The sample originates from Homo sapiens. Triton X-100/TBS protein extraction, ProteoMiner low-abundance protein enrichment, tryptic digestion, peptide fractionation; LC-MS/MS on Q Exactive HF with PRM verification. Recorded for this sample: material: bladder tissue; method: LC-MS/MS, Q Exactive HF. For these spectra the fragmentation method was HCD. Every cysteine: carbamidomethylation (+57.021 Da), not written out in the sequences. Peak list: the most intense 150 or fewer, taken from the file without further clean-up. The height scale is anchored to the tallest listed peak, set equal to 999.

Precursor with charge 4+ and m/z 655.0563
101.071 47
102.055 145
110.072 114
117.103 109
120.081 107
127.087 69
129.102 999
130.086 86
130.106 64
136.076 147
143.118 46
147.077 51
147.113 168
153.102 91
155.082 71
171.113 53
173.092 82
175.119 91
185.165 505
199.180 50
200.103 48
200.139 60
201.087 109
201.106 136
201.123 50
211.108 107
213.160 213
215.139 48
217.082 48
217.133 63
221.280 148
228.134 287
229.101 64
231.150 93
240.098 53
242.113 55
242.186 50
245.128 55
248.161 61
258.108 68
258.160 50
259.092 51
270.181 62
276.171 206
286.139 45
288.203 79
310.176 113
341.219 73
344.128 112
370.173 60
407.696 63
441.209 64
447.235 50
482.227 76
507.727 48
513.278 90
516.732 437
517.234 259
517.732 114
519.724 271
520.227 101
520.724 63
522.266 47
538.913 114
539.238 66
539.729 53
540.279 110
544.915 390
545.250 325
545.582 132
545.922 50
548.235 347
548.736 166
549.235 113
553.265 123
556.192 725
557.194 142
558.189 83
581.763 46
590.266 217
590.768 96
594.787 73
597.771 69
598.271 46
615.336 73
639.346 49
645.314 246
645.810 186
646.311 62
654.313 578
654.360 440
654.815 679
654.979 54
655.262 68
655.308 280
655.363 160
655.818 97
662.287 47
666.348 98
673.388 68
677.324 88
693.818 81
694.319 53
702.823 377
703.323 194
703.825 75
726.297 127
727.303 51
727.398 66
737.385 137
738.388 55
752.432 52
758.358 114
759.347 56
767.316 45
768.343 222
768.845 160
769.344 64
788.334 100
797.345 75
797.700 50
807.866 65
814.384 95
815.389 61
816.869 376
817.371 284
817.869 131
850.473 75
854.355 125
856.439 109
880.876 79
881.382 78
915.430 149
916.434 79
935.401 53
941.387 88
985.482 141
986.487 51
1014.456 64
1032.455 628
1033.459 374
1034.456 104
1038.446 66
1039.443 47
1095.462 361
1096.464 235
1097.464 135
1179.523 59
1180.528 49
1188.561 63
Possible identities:
- VQLKEEEEPMDTSSVTHTEHYK: confident
Mods: none | Chemical formula: C111H173N29O42S | Theoretical neutral mass: 2616.2014 Da | Precursor error: -2.0 ppm | Backbone bonds with an ion: 15 of 21 | Protein match: Heterogeneous nuclear ribonucleoprotein R (HNRNPR, O43390) | Taxon: Homo sapiens | Observed mass: 2616.196 Da
What each peak is: 101.071: Imm-Q, 102.055: Imm-E, 110.072: Imm-H, 129.102: y1-H2O, 130.086: y1-NH3, 130.106: y1-H2O M+1, 136.076: Imm-Y, 147.077: y2-NH3^2, 147.113: y1, 200.139: a2, 211.108: b2-NH3, 228.134: b2, 310.176: y2, 341.219: b3, 344.128: PMD internal, 407.696: y6^2, 447.235: y3, 544.915: y14^3, 545.250: y14^3 M+1, 545.582: y14^3 M+2, 545.922: y14^3 M+3, 594.787: y10^2, 645.314: y11^2, 677.324: y5, 693.818: y12-H2O^2, 694.319: y12-H2O^2 M+1, 702.823: y12^2, 703.323: y12^2 M+1, 703.825: y12^2 M+2, 727.398: b6, 768.343: y13^2, 768.845: y13^2 M+1, 769.344: y13^2 M+2, 807.866: y14-H2O^2, 814.384: y6, 815.389: y6 M+1, 816.869: y14^2, 817.371: y14^2 M+1, 817.869: y14^2 M+2, 856.439: b7, 915.430: y7, 916.434: y7 M+1, 985.482: b8, 986.487: b8 M+1, 1188.561: y10